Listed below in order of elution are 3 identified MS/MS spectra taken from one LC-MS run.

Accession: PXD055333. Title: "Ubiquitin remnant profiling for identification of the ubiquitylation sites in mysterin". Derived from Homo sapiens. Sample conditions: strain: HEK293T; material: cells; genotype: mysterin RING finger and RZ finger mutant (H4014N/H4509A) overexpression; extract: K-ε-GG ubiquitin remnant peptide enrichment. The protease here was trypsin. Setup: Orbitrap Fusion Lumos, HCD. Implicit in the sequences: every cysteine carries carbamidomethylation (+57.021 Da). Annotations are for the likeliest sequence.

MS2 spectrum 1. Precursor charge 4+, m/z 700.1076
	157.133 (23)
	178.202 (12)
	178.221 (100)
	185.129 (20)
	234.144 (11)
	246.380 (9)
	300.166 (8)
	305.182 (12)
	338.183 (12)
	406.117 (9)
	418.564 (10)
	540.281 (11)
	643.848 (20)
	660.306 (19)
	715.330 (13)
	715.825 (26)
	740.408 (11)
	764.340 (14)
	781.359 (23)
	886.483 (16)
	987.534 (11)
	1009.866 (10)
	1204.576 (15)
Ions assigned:
a(2): 157.133
b(2): 185.129
y(2): 234.144
internal GK(gg): 300.166
y(3): 305.182
y(12)²⁺: 660.306
y(13)-H2O²⁺: 715.330
y(13)-NH3²⁺: 715.825
y(14)²⁺: 781.359
y(8): 886.483
y(9): 987.534
y(11): 1204.576
Likeliest peptide: ALLGK(gg)GAQVNAVNQN(deam)GCTPLHYAASK
ID confidence: high
Alternative assignments: nothing close
Modified residues: a diglycine remnant of ubiquitin on K5 and deamidation on N15
Protein's organism: Homo sapiens
Neutral mass: 2796.401 Da

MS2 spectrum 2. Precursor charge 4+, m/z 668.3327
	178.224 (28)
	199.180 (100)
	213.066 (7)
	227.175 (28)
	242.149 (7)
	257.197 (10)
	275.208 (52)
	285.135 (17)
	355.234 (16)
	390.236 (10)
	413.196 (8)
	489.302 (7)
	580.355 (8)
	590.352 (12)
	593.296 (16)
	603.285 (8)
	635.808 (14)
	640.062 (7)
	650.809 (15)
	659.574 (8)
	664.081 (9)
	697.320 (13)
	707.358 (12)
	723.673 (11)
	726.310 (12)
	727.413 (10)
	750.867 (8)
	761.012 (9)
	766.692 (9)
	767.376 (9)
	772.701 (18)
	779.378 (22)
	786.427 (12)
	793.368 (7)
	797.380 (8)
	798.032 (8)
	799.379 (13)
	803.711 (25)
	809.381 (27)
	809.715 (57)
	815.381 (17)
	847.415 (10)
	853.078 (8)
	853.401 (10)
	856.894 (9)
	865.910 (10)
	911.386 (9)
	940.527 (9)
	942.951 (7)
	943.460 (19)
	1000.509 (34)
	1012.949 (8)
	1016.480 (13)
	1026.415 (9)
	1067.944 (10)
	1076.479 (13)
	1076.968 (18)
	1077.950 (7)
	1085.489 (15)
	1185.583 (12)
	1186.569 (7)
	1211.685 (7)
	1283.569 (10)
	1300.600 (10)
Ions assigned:
a(2): 199.180
b(2): 227.175
internal IQ: 242.149
y(2)-H2O: 257.197
y(2): 275.208
internal FH: 285.135
b(3): 355.234
y(3): 390.236
internal QFH: 413.196
y(4): 489.302
y(5): 590.352
y(11)²⁺: 593.296
y(22)⁴⁺: 640.062
y(12)²⁺: 650.809
prec-NH3⁴⁺: 664.081
y(13)²⁺: 707.358
y(19)³⁺: 723.673
y(6): 727.413
y(14)²⁺: 750.867
y(20)³⁺: 772.701
y(15)²⁺: 779.378
b(6): 786.427
b(21)³⁺: 799.379
y(21)³⁺: 815.381
y(22)³⁺: 853.078
y(16)-NH3²⁺: 865.910
y(17)²⁺: 942.951
y(9): 1000.509
y(18)²⁺: 1016.480
y(19)-NH3²⁺: 1076.479
y(11): 1185.583
y(12)-NH3: 1283.569
y(12): 1300.600
Likeliest peptide: LIQFHFHW(kyn)GSLDGQGSEHTVDKK
ID confidence: high
Alternative assignments: nothing close
Modified residues: oxidation to kynurenine on W8
Protein's organism: Homo sapiens
Neutral mass: 2669.302 Da

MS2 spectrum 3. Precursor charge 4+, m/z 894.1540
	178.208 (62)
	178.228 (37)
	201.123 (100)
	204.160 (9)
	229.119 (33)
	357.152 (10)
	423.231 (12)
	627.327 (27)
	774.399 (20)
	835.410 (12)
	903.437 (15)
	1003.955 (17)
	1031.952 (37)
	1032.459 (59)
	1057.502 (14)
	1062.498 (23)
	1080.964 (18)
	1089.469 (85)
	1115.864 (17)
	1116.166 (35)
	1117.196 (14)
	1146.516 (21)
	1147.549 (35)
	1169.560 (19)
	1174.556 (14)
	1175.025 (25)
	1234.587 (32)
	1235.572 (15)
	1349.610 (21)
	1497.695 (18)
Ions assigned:
a(2): 201.123
b(2): 229.119
y(3): 423.231
y(5): 627.327
y(6): 774.399
y(7): 903.437
y(20)²⁺: 1031.952
y(20)²⁺ M+1: 1032.459
y(21)-NH3²⁺: 1080.964
y(21)²⁺: 1089.469
y(9): 1147.549
y(10): 1234.587
y(11): 1349.610
Likeliest peptide: DIYDK(gg)YGKEGLN(deam)GGGGGGSHFDSPFEFGFTFR
ID confidence: high
Alternative assignments: nothing close
Modified residues: a diglycine remnant of ubiquitin on K5 and deamidation on N12
Protein's organism: Homo sapiens
Neutral mass: 3572.587 Da